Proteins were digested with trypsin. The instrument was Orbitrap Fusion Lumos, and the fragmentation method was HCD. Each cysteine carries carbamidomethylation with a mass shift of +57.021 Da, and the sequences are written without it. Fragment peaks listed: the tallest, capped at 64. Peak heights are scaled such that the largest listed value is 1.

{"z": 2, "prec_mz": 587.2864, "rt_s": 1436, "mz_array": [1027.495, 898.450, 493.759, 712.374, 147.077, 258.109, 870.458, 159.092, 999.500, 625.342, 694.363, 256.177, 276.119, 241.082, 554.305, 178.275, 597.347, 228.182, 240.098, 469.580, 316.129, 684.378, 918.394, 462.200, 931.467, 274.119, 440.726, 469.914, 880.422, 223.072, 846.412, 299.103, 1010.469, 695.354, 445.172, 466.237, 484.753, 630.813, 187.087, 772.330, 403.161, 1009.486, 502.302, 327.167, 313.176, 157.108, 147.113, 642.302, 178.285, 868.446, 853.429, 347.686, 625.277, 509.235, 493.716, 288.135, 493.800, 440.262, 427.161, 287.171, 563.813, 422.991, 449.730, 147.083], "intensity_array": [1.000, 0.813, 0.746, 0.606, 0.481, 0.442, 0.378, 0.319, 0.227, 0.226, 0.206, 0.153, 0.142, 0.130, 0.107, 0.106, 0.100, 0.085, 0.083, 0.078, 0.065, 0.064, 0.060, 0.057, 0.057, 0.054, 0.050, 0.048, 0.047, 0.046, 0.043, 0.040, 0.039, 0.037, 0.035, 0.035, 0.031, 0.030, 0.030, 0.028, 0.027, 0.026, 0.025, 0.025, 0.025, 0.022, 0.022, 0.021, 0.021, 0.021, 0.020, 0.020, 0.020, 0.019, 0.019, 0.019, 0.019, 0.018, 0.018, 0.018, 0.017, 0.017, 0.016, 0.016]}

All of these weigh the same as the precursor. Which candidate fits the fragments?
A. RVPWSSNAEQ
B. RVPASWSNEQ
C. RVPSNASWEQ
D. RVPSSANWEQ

Answer C: RVPSNASWEQ.

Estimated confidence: very high
Peak identities:
1027.50  b9
898.45  b8
712.37  b7
147.08  y1
258.11  y2-H2O
870.46  a8
159.09  W immonium
999.50  a9
625.34  b6
694.36  b7-H2O
256.18  b2
276.12  y2
554.31  b5
597.35  a6
228.18  a2
316.13  internal-WE
684.38  a7
918.39  y8
462.20  y3
274.12  internal-SW
440.73  b8-H2O 2+
1010.47  b9-NH3
695.35  b7-NH3
445.17  y3-NH3
403.16  internal-SWE
1009.49  b9-H2O
313.18  b6 2+
347.69  b7-H2O 2+
288.14  internal-WE-CO
440.26  b4
449.73  b8 2+